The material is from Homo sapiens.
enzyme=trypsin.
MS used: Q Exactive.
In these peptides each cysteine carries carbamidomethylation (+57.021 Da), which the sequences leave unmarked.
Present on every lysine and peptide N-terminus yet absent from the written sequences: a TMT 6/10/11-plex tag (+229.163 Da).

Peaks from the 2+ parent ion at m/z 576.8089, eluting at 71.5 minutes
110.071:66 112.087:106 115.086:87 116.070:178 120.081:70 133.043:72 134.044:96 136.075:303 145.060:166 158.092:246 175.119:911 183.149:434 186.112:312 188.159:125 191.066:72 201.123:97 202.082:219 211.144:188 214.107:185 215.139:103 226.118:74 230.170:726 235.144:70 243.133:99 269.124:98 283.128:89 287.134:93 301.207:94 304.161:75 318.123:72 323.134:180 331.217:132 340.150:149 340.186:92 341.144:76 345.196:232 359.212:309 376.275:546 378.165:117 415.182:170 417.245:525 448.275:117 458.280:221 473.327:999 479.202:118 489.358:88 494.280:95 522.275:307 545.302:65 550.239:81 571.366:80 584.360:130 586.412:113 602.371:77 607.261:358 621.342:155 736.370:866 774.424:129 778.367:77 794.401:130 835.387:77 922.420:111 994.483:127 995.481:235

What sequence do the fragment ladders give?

With a charge of 2+, the precursor at m/z 576.8089 amounts to 1151.603 Da as a neutral molecule.

y ladder as read from the C-terminus, with water plus a proton (19.018) as the base:
y1 175.119: +156.101 = R
y2 304.161: +129.042 = E
y3 417.245: +113.084 = L/I
y? 794.401: +377.156 = an unassigned stretch
From the last y ion up to MH+: 358.21 = E with the terminal +229.16

b ladder, starting at 1.007 for a proton, read from the N-terminus:
b1 359.212: +358.205 = E with the terminal +229.16
b2 522.275: +163.063 = Y
b3 621.342: +99.067 = V
b4 736.370: +115.028 = D
From the last b ion to the whole peptide (MH+, less water): 398.23 = an unassigned stretch

Peptide match EYVDLER; calc. mass 1151.603 Da. The mass differences alone cannot distinguish L from I.

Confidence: 99%
Assigned peaks: y_1+ (175.119); b_4+ (736.370); intact tag (230.170); y_3+ (417.245); b_1+ (359.212); b_2+ (522.275); Y immonium (136.075); y_1-NH3+ (158.092); b_3+ (621.342); a_1+ (331.217); y_6+ (794.401); int YVD (378.165); R-NH3 immonium (112.087); a_2+ (494.280); y_2-NH3+ (287.134); y_2+ (304.161)